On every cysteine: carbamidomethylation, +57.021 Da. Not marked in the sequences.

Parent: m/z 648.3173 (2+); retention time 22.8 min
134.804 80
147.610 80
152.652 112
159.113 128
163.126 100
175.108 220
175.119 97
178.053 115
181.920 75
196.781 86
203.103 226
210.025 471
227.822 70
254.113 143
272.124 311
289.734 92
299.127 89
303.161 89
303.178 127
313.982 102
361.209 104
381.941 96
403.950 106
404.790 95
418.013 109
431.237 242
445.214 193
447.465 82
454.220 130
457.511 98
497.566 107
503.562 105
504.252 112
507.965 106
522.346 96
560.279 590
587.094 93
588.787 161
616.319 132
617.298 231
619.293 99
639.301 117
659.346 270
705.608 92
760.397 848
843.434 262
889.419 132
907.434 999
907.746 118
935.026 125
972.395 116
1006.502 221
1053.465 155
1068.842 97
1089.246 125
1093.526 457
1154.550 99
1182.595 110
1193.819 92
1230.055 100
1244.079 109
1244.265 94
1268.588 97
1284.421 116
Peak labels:
* 907.434 = y7
* 760.397 = y6
* 560.279 = y4
* 1093.526 = y9
* 272.124 = b3-H2O
* 659.346 = y5
* 843.434 = y7-CH4SO
* 431.237 = y3
* 203.103 = b2
* 1006.502 = y8
* 175.108 = a2
* 445.214 = y7-H2O²⁺
* 588.787 = y10-H2O²⁺
* 889.419 = y7-H2O
* 616.319 = precursor-CH4SO²⁺
* 454.220 = y7²⁺
* 303.178 = y2
* 175.119 = y1
Proposed sequence: TTSVM[+15.9949]TVEQQR
P(correct): 99%
Molecular formula: C51H90N16O21S
Monoisotopic mass: 1294.6187 Da
Error: +1.0 ppm
Source protein: Zinc-ribbon 15 domain-containing protein (cbdbA729, A0A916NYI0)
Residues: 26-36

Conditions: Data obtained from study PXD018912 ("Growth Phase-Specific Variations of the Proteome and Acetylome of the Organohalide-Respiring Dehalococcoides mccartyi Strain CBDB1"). Organism: Dehalococcoides mccartyi CBDB1. Experimental condition: strain: CBDB1; material: cells; medium: carbonate-buffered synthetic medium with acetate, hydrogen and 1,2,3-trichlorobenzene. Digestion enzyme: trypsin.